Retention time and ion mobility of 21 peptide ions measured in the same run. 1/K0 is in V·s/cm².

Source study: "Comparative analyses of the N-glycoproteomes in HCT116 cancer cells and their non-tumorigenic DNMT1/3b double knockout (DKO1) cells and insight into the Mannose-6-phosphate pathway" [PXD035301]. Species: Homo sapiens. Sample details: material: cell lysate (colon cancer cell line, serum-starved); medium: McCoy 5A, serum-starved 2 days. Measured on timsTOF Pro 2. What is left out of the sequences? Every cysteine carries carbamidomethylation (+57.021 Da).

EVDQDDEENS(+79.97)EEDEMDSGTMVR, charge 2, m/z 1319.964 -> 1/K0 1.253, RT 26.5 min
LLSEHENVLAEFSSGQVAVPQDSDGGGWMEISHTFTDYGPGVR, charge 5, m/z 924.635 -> 1/K0 1.068, RT 48.5 min
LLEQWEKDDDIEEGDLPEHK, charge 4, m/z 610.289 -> 1/K0 0.848, RT 29.3 min
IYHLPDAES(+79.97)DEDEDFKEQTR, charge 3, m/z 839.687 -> 1/K0 0.895, RT 26.2 min
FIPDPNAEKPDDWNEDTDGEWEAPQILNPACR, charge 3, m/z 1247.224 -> 1/K0 1.122, RT 42.2 min
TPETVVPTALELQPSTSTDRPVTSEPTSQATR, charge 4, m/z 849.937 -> 1/K0 1.009, RT 33.5 min
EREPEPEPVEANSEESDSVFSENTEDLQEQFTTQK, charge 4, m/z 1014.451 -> 1/K0 1.077, RT 36.3 min
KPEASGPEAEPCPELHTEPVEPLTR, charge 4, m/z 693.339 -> 1/K0 0.937, RT 24.6 min
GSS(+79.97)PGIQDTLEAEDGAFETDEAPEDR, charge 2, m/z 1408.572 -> 1/K0 1.351, RT 39.5 min
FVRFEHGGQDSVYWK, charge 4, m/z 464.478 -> 1/K0 0.809, RT 23.1 min
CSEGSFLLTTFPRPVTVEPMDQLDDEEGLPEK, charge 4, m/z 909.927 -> 1/K0 0.928, RT 47.8 min
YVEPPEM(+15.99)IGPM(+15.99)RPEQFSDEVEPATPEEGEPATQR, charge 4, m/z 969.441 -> 1/K0 1.061, RT 31.6 min
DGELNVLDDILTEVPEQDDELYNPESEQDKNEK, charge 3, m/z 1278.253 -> 1/K0 1.152, RT 50.0 min
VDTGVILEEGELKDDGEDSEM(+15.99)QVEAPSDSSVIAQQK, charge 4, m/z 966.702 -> 1/K0 1.110, RT 35.1 min
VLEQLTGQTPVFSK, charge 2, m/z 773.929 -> 1/K0 1.031, RT 32.6 min
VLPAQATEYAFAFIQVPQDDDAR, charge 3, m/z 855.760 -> 1/K0 0.979, RT 49.4 min
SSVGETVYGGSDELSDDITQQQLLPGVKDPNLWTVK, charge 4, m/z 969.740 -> 1/K0 1.067, RT 46.1 min
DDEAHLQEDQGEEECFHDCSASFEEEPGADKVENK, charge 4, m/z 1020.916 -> 1/K0 1.042, RT 24.9 min
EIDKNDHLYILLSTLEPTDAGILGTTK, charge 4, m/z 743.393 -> 1/K0 0.856, RT 48.4 min
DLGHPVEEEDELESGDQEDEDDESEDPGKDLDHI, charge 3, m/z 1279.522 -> 1/K0 1.111, RT 33.1 min
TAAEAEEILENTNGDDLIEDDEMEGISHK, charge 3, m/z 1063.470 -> 1/K0 1.103, RT 39.6 min